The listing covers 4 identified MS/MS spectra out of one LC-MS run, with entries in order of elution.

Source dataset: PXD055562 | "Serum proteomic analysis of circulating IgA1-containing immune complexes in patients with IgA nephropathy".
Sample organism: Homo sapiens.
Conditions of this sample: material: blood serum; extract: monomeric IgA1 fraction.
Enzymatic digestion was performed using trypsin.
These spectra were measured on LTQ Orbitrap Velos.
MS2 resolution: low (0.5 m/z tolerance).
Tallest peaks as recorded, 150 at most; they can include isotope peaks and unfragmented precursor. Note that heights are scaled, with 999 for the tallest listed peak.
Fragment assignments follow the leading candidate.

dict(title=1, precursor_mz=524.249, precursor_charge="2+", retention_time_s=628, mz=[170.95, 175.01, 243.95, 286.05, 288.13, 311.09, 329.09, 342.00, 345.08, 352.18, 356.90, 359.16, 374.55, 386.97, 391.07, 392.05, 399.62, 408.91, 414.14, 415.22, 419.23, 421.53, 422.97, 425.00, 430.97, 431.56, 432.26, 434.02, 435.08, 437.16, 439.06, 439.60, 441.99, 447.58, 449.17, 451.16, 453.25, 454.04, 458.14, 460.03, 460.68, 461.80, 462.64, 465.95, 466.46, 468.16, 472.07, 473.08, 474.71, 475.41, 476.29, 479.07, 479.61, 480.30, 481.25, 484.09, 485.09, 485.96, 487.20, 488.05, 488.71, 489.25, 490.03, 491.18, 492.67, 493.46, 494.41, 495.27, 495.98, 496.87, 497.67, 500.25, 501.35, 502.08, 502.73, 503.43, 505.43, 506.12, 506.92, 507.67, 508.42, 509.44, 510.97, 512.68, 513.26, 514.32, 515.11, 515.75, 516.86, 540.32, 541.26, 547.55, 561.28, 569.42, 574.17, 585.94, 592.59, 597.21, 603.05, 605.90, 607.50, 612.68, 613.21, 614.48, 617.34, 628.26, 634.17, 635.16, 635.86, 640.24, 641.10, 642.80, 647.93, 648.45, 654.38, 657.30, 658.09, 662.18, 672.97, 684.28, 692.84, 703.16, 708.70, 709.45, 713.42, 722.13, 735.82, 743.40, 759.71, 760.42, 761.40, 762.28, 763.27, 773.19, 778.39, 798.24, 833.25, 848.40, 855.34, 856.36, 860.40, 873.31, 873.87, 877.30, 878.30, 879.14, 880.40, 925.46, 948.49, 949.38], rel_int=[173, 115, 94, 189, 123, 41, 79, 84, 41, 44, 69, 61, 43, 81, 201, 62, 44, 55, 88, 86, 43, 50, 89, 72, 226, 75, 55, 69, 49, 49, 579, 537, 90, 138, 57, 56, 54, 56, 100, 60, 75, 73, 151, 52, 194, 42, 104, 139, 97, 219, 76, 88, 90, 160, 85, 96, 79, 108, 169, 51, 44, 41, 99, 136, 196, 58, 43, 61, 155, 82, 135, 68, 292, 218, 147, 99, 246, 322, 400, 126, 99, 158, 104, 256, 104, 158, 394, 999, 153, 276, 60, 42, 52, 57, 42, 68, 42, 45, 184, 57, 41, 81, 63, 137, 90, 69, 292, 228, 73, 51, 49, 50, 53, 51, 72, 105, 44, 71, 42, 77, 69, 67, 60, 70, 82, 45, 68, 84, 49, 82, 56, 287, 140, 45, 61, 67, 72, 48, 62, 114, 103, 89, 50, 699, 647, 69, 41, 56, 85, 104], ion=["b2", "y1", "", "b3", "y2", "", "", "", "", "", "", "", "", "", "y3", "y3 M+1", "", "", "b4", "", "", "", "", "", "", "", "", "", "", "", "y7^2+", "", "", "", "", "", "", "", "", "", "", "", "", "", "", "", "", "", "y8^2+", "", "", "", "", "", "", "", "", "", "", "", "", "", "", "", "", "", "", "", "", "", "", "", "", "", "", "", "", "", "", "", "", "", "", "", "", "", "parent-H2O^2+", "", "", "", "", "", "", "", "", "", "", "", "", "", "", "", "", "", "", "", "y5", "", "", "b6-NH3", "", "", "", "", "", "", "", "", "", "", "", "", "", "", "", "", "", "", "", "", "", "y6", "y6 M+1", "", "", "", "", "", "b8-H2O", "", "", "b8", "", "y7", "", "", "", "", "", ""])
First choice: VADQDQCIR
Estimated probability: 0.99
Other contenders: nothing close
PTMs: none; Explained intensity: 20%; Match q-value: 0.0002

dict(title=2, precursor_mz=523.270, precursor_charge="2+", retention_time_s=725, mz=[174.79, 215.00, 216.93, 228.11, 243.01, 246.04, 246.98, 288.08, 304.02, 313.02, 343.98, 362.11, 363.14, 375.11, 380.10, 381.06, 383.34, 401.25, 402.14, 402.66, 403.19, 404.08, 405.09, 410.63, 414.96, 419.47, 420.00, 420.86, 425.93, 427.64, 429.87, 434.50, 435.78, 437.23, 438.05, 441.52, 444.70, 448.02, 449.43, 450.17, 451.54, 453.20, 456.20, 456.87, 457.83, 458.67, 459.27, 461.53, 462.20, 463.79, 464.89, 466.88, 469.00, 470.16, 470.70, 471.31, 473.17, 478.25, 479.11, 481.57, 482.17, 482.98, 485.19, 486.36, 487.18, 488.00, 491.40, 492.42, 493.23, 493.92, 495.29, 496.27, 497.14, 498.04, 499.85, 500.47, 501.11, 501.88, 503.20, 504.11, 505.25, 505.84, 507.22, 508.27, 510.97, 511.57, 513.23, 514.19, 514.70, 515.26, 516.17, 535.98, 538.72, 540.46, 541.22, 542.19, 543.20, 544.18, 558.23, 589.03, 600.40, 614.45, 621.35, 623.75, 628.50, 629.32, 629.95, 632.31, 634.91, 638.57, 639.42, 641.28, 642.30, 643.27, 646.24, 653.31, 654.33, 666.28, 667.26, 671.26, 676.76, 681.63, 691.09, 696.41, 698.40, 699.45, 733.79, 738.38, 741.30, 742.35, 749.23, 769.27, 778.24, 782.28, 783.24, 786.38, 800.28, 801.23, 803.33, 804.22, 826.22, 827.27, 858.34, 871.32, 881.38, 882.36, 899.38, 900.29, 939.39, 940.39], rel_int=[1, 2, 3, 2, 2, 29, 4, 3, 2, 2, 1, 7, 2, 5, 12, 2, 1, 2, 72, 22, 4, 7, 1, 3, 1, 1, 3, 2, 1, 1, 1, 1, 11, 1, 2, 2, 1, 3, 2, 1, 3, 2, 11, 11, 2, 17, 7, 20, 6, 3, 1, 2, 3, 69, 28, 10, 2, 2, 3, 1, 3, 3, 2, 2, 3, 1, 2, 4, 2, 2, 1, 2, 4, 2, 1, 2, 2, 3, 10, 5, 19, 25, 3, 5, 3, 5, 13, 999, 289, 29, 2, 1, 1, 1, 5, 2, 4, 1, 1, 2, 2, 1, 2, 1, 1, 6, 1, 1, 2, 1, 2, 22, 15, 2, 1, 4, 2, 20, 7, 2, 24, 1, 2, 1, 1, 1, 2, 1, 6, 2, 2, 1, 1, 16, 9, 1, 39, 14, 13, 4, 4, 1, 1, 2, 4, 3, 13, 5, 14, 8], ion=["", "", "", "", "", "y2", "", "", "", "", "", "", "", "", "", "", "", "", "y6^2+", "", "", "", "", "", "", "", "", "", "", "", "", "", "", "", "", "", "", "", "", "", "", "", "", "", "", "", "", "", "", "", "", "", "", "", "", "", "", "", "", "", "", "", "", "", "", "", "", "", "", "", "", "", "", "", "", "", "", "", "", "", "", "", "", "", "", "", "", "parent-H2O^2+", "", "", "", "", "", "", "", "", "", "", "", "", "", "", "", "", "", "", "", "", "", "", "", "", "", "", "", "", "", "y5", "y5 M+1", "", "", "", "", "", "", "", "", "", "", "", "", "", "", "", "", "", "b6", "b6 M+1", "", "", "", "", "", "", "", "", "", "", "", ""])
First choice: ELHYQEVK
Estimated probability: 0.99
Other contenders: nothing close
PTMs: none; Explained intensity: 54%; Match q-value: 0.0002

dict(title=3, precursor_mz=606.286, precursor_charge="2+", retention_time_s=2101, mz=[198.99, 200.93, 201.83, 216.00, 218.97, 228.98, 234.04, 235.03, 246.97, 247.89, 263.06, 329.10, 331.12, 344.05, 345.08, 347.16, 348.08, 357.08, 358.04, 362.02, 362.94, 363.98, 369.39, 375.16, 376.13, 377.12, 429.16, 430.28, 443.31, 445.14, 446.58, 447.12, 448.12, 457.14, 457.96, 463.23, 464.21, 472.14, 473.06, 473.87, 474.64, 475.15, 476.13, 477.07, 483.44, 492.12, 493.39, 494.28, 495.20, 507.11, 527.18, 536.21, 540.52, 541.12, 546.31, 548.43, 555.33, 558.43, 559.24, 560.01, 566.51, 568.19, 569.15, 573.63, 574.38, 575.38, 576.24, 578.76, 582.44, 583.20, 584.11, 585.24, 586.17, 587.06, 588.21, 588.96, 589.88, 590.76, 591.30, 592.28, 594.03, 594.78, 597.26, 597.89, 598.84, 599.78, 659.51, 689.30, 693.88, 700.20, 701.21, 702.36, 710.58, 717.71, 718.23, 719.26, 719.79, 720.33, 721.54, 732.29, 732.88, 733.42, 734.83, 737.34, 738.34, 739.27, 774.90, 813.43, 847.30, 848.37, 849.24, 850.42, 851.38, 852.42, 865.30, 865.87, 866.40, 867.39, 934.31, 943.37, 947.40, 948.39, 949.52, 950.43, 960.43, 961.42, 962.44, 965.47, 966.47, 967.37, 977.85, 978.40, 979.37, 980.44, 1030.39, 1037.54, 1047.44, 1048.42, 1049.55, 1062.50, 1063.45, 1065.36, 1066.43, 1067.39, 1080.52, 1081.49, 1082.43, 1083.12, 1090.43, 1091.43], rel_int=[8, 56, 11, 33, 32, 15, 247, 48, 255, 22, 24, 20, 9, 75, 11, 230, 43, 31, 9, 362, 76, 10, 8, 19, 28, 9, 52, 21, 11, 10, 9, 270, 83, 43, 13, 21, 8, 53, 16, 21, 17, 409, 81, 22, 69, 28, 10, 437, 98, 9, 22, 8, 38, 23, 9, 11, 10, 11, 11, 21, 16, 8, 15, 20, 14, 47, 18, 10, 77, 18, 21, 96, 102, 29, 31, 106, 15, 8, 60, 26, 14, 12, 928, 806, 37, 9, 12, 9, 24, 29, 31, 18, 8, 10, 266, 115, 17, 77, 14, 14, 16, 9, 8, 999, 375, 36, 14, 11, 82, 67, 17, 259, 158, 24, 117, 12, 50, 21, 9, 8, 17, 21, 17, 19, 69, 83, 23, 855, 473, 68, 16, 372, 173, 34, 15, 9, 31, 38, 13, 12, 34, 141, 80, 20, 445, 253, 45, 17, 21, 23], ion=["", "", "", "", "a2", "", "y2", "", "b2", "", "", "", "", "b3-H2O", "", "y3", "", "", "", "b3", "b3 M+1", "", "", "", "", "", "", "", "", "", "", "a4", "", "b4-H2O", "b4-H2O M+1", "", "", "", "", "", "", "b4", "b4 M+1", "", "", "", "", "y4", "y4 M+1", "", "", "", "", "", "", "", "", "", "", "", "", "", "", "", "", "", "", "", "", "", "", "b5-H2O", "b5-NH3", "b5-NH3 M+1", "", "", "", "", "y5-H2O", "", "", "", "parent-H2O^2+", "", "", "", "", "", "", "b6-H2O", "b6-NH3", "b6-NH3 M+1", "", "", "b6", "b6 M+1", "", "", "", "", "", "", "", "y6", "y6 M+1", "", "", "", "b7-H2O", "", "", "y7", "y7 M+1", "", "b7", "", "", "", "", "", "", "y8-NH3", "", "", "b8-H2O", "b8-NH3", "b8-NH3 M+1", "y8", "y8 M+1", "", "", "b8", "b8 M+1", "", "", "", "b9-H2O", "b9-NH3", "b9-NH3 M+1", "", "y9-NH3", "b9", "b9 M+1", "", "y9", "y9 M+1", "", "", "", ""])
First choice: MDDLQDFLSK
Estimated probability: 0.99
Other contenders: nothing close
PTMs: none; Explained intensity: 75%; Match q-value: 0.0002

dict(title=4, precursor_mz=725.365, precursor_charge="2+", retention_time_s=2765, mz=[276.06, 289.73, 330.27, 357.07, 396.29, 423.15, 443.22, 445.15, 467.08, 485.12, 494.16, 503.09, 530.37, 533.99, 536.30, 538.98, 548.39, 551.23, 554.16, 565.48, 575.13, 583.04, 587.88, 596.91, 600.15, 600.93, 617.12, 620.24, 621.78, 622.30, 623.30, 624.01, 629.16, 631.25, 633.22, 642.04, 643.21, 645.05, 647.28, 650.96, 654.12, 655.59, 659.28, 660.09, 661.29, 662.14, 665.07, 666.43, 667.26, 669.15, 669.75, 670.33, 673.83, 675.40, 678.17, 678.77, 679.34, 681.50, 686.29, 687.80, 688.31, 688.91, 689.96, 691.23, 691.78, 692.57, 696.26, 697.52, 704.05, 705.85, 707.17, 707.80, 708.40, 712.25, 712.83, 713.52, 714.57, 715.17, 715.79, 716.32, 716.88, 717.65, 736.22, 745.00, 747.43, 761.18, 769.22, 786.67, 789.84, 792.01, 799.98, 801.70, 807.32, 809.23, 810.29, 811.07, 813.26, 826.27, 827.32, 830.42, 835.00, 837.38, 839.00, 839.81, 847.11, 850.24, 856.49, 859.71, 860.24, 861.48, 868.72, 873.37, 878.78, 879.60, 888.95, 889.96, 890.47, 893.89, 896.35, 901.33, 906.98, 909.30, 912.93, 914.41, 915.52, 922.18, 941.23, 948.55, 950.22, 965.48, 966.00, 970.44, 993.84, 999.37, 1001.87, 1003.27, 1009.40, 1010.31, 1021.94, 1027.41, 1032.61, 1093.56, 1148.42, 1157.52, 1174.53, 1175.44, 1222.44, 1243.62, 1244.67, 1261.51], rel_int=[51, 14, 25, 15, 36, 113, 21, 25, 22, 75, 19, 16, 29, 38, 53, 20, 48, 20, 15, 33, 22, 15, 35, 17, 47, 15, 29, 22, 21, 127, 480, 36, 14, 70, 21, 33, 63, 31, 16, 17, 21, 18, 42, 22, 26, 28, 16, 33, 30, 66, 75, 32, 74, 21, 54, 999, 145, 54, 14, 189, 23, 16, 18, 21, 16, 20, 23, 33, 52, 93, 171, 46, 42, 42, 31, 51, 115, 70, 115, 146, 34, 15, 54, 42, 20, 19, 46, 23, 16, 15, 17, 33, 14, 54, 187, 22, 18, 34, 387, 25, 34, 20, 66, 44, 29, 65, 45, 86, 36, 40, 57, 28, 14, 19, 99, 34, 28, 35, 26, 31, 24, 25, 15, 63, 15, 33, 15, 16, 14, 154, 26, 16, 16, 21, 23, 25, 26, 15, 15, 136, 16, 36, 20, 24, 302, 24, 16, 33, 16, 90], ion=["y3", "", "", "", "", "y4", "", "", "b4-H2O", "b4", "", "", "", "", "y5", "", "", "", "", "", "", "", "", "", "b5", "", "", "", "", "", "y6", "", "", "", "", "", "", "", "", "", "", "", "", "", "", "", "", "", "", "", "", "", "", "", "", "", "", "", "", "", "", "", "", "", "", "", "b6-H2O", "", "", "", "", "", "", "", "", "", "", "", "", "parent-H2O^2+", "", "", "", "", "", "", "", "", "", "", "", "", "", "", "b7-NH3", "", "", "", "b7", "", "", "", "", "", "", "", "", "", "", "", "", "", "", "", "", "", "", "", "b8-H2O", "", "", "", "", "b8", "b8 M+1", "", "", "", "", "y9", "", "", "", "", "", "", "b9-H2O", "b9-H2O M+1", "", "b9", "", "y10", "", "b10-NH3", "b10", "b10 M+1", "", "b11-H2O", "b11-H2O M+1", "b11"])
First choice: ENIQDNISLFSLG
Estimated probability: 0.99
Other contenders: nothing close
PTMs: none; Explained intensity: 31%; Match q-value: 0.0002